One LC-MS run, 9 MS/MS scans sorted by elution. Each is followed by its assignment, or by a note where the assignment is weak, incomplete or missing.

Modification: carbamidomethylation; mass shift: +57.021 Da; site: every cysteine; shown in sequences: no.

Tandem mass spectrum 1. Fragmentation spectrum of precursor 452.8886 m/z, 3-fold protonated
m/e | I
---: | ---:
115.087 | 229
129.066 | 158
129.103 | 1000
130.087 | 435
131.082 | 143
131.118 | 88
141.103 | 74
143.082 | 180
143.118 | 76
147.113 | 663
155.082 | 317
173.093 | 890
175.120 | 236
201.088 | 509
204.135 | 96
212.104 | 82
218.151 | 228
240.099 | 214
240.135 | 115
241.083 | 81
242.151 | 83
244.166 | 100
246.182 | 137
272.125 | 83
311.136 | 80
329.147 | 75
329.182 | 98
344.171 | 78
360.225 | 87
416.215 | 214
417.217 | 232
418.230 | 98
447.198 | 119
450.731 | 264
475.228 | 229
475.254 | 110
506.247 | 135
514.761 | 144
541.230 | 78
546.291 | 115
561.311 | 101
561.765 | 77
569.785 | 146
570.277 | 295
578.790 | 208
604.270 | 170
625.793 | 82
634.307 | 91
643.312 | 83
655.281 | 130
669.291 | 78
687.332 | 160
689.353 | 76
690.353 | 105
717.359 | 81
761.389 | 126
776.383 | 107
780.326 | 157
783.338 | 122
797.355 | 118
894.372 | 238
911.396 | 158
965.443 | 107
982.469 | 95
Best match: AEQQGRPDDNVK (99%)
Share of listed intensity explained: 49%; Taxon: Homo sapiens
Labelled peaks: y1 +K at 147.113, y2 +V at 246.182, y3 +N at 360.225, y4 +D at 475.254, y6 +PD at 687.332, y6^2+ at 344.171, y8^2+ +GR at 450.731, y9^2+ +Q at 514.761, y10^2+ +Q at 578.790, y11^2+ +E at 643.312, b2 +AE at 201.088, b3 +Q at 329.147, y1-H2O at 129.103, y1-NH3 at 130.087, y9-NH3^2+ at 506.247, y10-H2O^2+ at 569.785, y10-NH3^2+ at 570.277, y11-H2O^2+ at 634.307, b3-H2O at 311.136, a2 at 173.093, internal PDDNV at 541.230

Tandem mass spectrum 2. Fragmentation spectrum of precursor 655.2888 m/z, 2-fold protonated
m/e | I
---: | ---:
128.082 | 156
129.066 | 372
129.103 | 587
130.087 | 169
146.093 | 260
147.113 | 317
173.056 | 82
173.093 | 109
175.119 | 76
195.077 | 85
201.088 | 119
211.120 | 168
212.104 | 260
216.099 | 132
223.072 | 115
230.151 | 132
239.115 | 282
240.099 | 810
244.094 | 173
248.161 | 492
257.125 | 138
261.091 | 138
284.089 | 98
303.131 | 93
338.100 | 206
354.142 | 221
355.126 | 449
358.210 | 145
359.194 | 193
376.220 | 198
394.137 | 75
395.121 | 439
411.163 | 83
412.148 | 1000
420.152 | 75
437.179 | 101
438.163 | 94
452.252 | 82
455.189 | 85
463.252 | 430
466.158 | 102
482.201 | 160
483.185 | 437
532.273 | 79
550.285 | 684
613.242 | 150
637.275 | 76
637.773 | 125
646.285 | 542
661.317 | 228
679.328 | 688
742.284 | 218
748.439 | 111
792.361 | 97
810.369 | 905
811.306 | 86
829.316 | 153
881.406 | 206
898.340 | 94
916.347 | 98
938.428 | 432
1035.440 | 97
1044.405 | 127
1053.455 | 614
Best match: QQDGAMESSQTK (99%)
Share of listed intensity explained: 80%; Taxon: Homo sapiens
Labelled peaks: y1 +K at 147.113, y2 +T at 248.161, y3 +Q at 376.220, y4 +S at 463.252, y5 +S at 550.285, y6 +E at 679.328, y7 +M at 810.369, y8 +A at 881.406, y9 +G at 938.428, y10 +D at 1053.455, b2 +QQ at 257.125, y1-H2O at 129.103, y1-NH3 at 130.087, y2-H2O at 230.151, y3-H2O at 358.210, y3-NH3 at 359.194, y5-H2O at 532.273, y6-H2O at 661.317, y7-H2O at 792.361, y10-H2O at 1035.440, b2-H2O at 239.115, b2-NH3 at 240.099, b3-H2O at 354.142, b3-NH3 at 355.126, b4-H2O at 411.163, b4-NH3 at 412.148, b5-H2O at 482.201, b5-NH3 at 483.185, b6-H2O at 613.242, b7-H2O at 742.284, b8-H2O at 829.316, b9-H2O at 916.347, b10-H2O at 1044.405, prec-H2O^2+ at 646.285, internal GA at 129.066, internal DG at 173.056, internal SQ at 216.099, internal QD at 244.094, internal ME at 261.091, internal SSQ at 303.131

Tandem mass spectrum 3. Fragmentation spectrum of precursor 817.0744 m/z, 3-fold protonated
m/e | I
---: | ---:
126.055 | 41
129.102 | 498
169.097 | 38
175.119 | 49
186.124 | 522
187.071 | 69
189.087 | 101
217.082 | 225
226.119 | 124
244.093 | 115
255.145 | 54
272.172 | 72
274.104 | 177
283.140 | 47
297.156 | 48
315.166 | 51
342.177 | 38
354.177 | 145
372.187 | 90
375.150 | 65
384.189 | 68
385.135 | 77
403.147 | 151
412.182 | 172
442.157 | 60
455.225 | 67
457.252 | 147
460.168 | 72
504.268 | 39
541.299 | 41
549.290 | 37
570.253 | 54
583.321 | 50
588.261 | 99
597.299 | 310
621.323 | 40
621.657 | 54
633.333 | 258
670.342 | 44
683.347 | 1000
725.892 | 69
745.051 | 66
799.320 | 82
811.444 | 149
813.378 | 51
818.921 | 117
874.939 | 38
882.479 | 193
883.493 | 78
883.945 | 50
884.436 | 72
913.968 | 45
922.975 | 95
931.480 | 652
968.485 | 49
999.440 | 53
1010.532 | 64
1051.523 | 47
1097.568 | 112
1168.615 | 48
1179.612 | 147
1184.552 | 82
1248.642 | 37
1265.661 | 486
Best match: SEGEGKPQGEGKPASQAKPEGQPR (99%)
Share of listed intensity explained: 83%; Taxon: Homo sapiens
Labelled peaks: y1 +R at 175.119, y2 +P at 272.172, y4 +GQ at 457.252, y6 +PE at 683.347, y6^2+ at 342.177, y7 +K at 811.444, y8 +A at 882.479, y9 +Q at 1010.532, y10 +S at 1097.568, y10^2+ at 549.290, y11 +A at 1168.615, y12 +P at 1265.661, y12^2+ at 633.333, y14^2+ +GK at 725.892, y16^2+ +GE at 818.921, y18^2+ +PQ at 931.480, y22^3+ at 745.051, b2 +SE at 217.082, b3 +G at 274.104, b4 +E at 403.147, b5 +G at 460.168, b6 +K at 588.261, b8 +PQ at 813.378, b10 +GE at 999.440, b12 +GK at 1184.552, b18^2+ at 883.945, y2-NH3 at 255.145, y12-NH3 at 1248.642, y18-NH3^2+ at 922.975, b4-H2O at 385.135, b5-H2O at 442.157, b6-H2O at 570.253, b18-H2O^2+ at 874.939, a2 at 189.087, a4 at 375.150, internal PA at 169.097, internal GK at 186.124, internal EG at 187.071, internal PQ at 226.119, internal GEG at 244.093, internal PQG at 283.140, internal EGK-H2O at 297.156, internal EGK at 315.166, internal GEGK at 372.187, internal PASQ at 384.189, internal PQGE at 412.182, internal PASQA at 455.225, internal PASQAK at 583.321, internal PQGEGK at 597.299

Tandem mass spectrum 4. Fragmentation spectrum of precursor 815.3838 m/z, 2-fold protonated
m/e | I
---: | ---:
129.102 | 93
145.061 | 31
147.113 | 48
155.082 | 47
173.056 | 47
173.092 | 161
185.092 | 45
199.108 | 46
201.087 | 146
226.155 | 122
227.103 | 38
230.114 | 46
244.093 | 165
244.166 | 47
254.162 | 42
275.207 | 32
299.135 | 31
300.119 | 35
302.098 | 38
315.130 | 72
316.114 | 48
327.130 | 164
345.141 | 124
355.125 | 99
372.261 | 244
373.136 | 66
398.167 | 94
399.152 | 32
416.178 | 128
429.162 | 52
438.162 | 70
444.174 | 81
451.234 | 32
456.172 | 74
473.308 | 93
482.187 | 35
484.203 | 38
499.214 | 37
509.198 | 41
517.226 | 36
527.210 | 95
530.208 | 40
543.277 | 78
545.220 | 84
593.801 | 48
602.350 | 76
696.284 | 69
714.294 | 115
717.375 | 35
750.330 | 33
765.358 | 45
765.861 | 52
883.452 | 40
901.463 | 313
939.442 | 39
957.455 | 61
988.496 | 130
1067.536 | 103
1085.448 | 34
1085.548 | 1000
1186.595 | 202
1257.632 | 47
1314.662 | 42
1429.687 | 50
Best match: AEDGATPSPSN[+0.9840]ETPKK (99%)
Share of listed intensity explained: 78%; Taxon: Homo sapiens
Labelled peaks: y1 +K at 147.113, y2 +K at 275.207, y3 +P at 372.261, y4 +T at 473.308, y5 +E at 602.350, y6 +N[+0.9840] at 717.375, y8 +PS at 901.463, y8^2+ at 451.234, y9 +S at 988.496, y10 +P at 1085.548, y10^2+ at 543.277, y11 +T at 1186.595, y11^2+ at 593.801, y12 +A at 1257.632, y13 +G at 1314.662, y14 +D at 1429.687, b2 +AE at 201.087, b3 +D at 316.114, b4 +G at 373.136, b5 +A at 444.174, b6 +T at 545.220, y1-H2O at 129.102, y8-H2O at 883.452, y10-H2O at 1067.536, b4-H2O at 355.125, b6-H2O at 527.210, a2 at 173.092, a4 at 345.141, a5 at 416.178, a6 at 517.226, internal DG-CO at 145.061, internal DG at 173.056, internal PS at 185.092, internal TP at 199.108, internal PK at 226.155, internal GAT at 230.114, internal DGA at 244.093, internal PSN[+0.9840] at 300.119, internal EDG at 302.098, internal PSN[+0.9840]E at 429.162, internal PSPSN[+0.9840] at 484.203, internal PSN[+0.9840]ET at 530.208

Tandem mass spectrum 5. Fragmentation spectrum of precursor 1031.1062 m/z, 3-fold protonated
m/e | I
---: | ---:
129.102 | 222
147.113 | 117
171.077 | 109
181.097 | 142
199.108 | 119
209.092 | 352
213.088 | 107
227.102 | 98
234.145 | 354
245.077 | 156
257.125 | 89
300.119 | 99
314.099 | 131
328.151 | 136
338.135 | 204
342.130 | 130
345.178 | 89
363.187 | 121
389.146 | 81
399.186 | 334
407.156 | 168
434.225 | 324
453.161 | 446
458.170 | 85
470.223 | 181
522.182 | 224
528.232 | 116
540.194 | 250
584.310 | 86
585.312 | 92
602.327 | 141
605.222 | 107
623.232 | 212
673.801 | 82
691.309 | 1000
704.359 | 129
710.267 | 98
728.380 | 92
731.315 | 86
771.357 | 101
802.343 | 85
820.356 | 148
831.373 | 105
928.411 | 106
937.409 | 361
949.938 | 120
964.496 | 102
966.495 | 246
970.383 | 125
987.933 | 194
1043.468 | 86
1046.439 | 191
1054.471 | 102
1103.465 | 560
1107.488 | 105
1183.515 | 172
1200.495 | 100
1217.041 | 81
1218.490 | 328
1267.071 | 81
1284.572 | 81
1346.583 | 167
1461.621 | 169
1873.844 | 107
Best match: EPEDSTSNQQTPDSIDKDGPEEPCAESK as its M+1 isotope (90%)
Share of listed intensity explained: 70%; Taxon: Homo sapiens
Labelled peaks: y1 +K at 147.113, y2 +S at 234.145, y3 +E at 363.187, y4 +A at 434.225, y6 +PC at 691.309, y7 +E at 820.356, y9 +PE at 1046.439, y10 +G at 1103.465, y11 +D at 1218.490, y12 +K at 1346.583, y12^2+ at 673.801, y13 +D at 1461.621, y13^2+ at 731.315, y15^2+ +SI at 831.373, y17 +PD at 1873.844, y17^2+ at 937.409, y18^2+ +T at 987.933, y23^2+ at 1267.071, b2 +EP at 227.102, b22^2+ at 1200.495, y1-H2O at 129.102, y3-H2O at 345.178, y7-H2O at 802.343, y19-NH3^2+ at 1043.468, y20-NH3^2+ at 1107.488, b2-H2O at 209.092, b3-H2O at 338.135, b4-H2O at 453.161, b5-H2O at 540.194, b9-H2O at 970.383, b17-NH3^2+ at 928.411, a2 at 199.108, a3 at 328.151, internal PD at 213.088, internal ED at 245.077, internal QQ at 257.125, internal PDS at 300.119, internal PED at 342.130, internal EPCA at 458.170, internal PDSID at 528.232

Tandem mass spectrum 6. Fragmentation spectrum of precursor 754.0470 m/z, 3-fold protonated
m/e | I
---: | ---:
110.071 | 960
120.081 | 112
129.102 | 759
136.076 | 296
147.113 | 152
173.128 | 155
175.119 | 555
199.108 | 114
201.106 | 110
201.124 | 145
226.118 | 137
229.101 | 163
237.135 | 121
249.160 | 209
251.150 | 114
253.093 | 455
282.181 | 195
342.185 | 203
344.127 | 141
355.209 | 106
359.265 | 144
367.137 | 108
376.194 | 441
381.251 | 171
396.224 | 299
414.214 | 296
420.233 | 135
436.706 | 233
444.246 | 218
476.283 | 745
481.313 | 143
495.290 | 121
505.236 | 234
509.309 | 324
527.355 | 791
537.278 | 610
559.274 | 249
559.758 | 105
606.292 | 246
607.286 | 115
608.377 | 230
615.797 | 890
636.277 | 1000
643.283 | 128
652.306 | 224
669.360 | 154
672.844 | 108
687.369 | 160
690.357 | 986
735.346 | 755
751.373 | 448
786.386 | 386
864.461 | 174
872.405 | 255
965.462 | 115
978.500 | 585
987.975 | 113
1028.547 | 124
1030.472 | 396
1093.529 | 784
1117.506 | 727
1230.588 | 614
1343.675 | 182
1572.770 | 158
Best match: KSVDKDPM[+15.9949]LLSGTHVMEGSGR (90%)
Share of listed intensity explained: 36%; Taxon: Homo sapiens
Labelled peaks: y1 +R at 175.119, y4 +GSG at 376.194, y5 +E at 505.236, y6 +M at 636.277, y7 +V at 735.346, y8 +H at 872.405, y8^2+ at 436.706, y10 +GT at 1030.472, y11 +S at 1117.506, y12 +L at 1230.588, y12^2+ at 615.797, y13 +L at 1343.675, y12-NH3^2+ at 607.286, b2-NH3 at 199.108, H immonium at 110.071

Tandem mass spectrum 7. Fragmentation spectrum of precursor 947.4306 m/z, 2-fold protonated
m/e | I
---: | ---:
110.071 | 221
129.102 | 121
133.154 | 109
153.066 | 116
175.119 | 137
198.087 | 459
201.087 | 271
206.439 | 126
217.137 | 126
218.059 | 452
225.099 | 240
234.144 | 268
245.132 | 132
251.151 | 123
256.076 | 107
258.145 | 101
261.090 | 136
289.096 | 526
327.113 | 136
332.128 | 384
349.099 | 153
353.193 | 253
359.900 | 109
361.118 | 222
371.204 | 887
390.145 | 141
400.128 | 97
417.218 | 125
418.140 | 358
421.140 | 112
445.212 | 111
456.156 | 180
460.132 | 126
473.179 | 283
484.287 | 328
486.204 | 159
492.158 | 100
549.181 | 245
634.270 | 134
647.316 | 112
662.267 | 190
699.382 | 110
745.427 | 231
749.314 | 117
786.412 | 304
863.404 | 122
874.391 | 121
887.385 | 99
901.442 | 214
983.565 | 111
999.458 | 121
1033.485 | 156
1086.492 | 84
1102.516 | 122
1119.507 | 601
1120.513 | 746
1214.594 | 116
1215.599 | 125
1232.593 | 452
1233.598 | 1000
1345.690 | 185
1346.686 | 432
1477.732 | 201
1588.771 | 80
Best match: GCAEMIISMDSSQIHSK (99%)
Share of listed intensity explained: 63%; Taxon: Homo sapiens
Labelled peaks: y2 +SK at 234.144, y3 +H at 371.204, y4 +I at 484.287, y6 +SQ at 699.382, y7 +S at 786.412, y8 +D at 901.442, y10 +SM at 1119.507, y11 +I at 1232.593, y12 +I at 1345.690, b2 +GC at 218.059, b3 +A at 289.096, b4 +E at 418.140, b5 +M at 549.181, b6 +I at 662.267, b16^2+ at 874.391, y1-H2O at 129.102, y3-H2O at 353.193, y11-H2O at 1214.594, b4-H2O at 400.128, a4 at 390.145, a6 at 634.270, internal AE at 201.087, internal MI-CO at 217.137, internal HS at 225.099, internal MI at 245.132, internal IH at 251.151, internal EM at 261.090, internal AEM at 332.128, internal CAE at 361.118, internal SMDS at 421.140, internal AEMI at 445.212, internal CAEM at 492.158, H immonium at 110.071, y10 isotope at 1120.513, y11-H2O isotope at 1215.599

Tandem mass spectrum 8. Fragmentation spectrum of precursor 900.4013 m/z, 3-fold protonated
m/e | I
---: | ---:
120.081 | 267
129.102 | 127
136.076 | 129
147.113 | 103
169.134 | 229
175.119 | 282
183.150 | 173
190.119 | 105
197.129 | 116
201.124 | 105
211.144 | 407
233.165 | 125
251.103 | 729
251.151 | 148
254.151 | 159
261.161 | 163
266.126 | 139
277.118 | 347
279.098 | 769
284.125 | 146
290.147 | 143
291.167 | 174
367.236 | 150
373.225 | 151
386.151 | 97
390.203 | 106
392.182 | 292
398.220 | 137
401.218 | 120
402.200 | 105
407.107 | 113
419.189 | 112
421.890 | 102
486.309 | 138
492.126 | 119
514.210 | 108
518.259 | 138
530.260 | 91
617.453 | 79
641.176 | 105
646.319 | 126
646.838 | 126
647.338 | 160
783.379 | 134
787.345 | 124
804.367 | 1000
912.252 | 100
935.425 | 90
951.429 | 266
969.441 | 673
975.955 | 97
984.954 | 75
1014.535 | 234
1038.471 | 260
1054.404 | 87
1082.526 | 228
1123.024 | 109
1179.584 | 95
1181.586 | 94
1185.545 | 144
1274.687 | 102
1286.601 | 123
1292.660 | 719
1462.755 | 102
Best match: DYIFEVM[+15.9949]DCSMPLIGEHQVEDR (60%) / DYIFEVMDCSM[+15.9949]PLIGEHQVEDR (40%)
Taxon: Homo sapiens
Labelled peaks for the first candidate: y1 +R at 175.119, y2 +D at 290.147, y3 +E at 419.189, y4 +V at 518.259, y5 +Q at 646.319, y6 +H at 783.379, y8 +GE at 969.441, y9 +I at 1082.526, y11 +PL at 1292.660, y11^2+ at 646.838, b2 +DY at 279.098, b3 +I at 392.182, y8-H2O at 951.429, a2 at 251.103, internal PL-CO at 183.150, internal PL at 211.144, internal IF-CO at 233.165, internal IF at 261.161, internal HQ at 266.126, internal FE at 277.118, internal IFE at 390.203, F immonium at 120.081, Y immonium at 136.076, y11^2+ isotope at 647.338

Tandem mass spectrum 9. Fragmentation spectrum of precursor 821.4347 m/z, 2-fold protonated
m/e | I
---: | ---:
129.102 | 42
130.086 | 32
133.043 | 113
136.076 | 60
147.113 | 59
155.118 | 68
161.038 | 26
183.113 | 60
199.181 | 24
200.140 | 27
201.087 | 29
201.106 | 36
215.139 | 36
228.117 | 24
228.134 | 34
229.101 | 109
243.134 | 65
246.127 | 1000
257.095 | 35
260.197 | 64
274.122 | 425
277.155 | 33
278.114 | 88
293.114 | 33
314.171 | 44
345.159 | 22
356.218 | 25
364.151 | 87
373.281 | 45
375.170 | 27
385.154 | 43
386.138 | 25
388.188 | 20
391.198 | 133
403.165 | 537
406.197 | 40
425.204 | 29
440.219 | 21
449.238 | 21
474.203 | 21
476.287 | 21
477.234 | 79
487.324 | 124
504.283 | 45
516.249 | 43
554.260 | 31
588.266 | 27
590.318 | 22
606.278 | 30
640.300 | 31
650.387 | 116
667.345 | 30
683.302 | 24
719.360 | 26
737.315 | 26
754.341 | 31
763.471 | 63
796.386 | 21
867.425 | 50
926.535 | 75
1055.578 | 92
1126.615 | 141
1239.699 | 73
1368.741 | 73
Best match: CLELAEYLYNIIK (99%)
Share of listed intensity explained: 83%; Taxon: Homo sapiens
Labelled peaks: y1 +K at 147.113, y2 +I at 260.197, y3 +I at 373.281, y4 +N at 487.324, y5 +Y at 650.387, y6 +L at 763.471, y7 +Y at 926.535, y8 +E at 1055.578, y9 +A at 1126.615, y10 +L at 1239.699, y11 +E at 1368.741, b2 +CL at 274.122, b3 +E at 403.165, b4 +L at 516.249, y1-H2O at 129.102, y1-NH3 at 130.086, b3-H2O at 385.154, a1 at 133.043, a2 at 246.127, a3 at 375.170, internal NI-CO at 200.140, internal AE at 201.087, internal LE-CO at 215.139, internal NI at 228.134, internal LE at 243.134, internal YL at 277.155, internal YN at 278.114, internal EY at 293.114, internal ELA at 314.171, internal LEL at 356.218, internal AEY at 364.151, internal EYL-H2O at 388.188, internal LYN at 391.198, internal EYL at 406.197, internal YLY at 440.219, internal LAEY at 477.234, internal LYNI at 504.283, internal YLYN at 554.260, Y immonium at 136.076

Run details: Organism(s): Homo sapiens. Sample details: clinical group: histologically normal; time: adult; material: frontal cortex; extract: basic reversed-phase peptide fractionation; method: basic reversed-phase fractionation, LTQ Orbitrap Elite; fraction: 08. The digestion used trypsin. Fragmentation technique: HCD.